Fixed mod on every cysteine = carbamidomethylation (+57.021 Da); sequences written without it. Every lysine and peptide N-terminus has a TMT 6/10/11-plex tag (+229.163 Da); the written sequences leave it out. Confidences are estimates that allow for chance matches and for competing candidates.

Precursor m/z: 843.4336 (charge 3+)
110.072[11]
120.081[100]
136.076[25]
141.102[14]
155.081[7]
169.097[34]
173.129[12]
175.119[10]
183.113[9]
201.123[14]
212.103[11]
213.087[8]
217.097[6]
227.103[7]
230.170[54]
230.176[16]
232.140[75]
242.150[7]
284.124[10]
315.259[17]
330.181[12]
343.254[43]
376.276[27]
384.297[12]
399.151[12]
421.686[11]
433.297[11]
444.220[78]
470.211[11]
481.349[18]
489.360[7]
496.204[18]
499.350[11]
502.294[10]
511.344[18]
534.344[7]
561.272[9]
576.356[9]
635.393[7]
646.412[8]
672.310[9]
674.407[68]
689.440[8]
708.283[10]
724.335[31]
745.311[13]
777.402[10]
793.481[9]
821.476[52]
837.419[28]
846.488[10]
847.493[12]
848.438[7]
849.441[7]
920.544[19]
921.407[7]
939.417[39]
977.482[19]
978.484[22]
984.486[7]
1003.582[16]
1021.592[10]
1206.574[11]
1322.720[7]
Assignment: IPAYFVTVSDPAVPPGEDPDGR (0.99)
Matched intensity: 69%
Bonds covered: 13 of 21
From protein: Valine--tRNA ligase (VARS1, P26640)
Position in protein: 731-752
Measured neutral mass: 2527.279 Da
Annotated peaks: imm(F) = 120.081 | imm(Y) = 136.076 | internal PA-CO = 141.102 | internal PG = 155.081 | internal PA = 169.097 | internal VT-CO = 173.129 | y1 = 175.119 | internal VT-H2O = 183.113 | internal VT = 201.123 | internal DP = 213.087 | intact tag = 230.170 | y2 = 232.140 | internal DPA = 284.124 | a1 = 315.259 | b1 = 343.254 | internal PGED = 399.151 | y8++ = 421.686 | y4 = 444.220 | y9++ = 470.211 | internal PPGED = 496.204 | b3 = 511.344 | a4 = 646.412 | b4 = 674.407 | y7 = 745.311 | a5 = 793.481 | b5 = 821.476 | b6 = 920.544 | y9-H2O = 921.407 | y9 = 939.417 | b7-H2O = 1003.582 | b7 = 1021.592 | y12 = 1206.574 | b10 = 1322.720

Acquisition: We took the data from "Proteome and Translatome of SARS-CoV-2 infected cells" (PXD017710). In terms of species, the sample is from Homo sapiens. Recorded for this sample: run type: fraction series; material: cells; fraction: 3. Cleaved with trypsin. Which instrument and fragmentation? Q Exactive HF and HCD.